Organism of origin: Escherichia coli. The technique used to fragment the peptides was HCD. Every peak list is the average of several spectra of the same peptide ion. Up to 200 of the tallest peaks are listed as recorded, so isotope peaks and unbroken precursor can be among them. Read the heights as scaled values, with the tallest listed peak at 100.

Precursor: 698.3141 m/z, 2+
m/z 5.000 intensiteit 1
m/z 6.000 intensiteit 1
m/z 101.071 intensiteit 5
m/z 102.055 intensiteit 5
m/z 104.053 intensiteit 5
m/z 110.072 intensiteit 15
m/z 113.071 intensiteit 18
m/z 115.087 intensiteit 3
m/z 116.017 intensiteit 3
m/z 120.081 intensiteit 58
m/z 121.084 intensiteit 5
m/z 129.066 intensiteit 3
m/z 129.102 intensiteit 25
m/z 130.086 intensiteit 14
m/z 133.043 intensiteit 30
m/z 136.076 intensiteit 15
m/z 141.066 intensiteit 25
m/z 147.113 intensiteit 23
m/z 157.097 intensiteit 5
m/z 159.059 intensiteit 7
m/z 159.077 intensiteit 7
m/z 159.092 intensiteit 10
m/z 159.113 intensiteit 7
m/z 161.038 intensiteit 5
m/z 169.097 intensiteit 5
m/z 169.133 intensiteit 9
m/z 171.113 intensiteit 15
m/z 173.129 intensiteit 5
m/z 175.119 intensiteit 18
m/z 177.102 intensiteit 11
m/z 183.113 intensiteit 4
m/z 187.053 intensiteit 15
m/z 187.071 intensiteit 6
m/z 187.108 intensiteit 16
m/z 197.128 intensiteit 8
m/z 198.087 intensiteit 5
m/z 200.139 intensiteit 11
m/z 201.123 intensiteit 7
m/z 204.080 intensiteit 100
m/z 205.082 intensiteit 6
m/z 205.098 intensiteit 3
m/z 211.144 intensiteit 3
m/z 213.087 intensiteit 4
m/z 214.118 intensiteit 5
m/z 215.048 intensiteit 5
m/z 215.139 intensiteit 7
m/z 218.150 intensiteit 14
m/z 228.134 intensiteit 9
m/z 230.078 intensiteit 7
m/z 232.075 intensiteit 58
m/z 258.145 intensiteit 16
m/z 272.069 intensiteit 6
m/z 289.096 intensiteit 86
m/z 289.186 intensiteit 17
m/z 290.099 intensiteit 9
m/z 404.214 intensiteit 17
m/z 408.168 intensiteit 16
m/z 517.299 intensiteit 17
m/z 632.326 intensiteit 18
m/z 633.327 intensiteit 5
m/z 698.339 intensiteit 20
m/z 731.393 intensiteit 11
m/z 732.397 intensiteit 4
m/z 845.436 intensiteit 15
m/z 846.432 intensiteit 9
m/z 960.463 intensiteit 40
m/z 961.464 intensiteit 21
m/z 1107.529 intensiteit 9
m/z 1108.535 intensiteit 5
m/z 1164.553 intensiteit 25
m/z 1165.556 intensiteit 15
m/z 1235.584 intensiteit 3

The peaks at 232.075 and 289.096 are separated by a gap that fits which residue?
Observed 57.021, residue mass 57.021, matched to glycine (G).

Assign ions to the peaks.
147.113 [y_1], 218.150 [y_2], 289.186 [y_3], 404.214 [y_4], 517.299 [y_5], 632.326 [y_6], 731.393 [y_7], 845.436 [y_8], 960.463 [y_9], 1107.529 [y_10], 1164.553 [y_11], 1235.584 [y_12], 232.075 [b_2], 289.096 [b_3], 129.102 [y_1-H2O], 130.086 [y_1-NH3], 200.139 [y_2-H2O], 201.123 [y_2-NH3], 133.043 [a_1], 204.080 [a_2], 101.071 [internal AG-CO], 129.066 [internal AG], 159.077 [internal DA-CO], 177.102 [internal GF-CO], 187.071 [internal DA], 205.098 [internal GF], 214.118 [internal NV], 230.078 [internal N[+0.9840]N], 120.081 [Imm-F], 121.084 [Imm-F M+1], 205.082 [a_2 M+1], 290.099 [b_3 M+1], 633.327 [y_6 M+1], 732.397 [y_7 M+1], 846.432 [y_8 M+1], 961.464 [y_9 M+1], 1108.535 [y_10 M+1], 1165.556 [y_11 M+1]

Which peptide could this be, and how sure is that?
C[+57.0215]AGFN[+0.9840]NVDLDAAK (fairly high)

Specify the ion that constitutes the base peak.
That's a_2 at m/z 204.080, in other words the first 2 residues (CA), charge 1+, minus CO.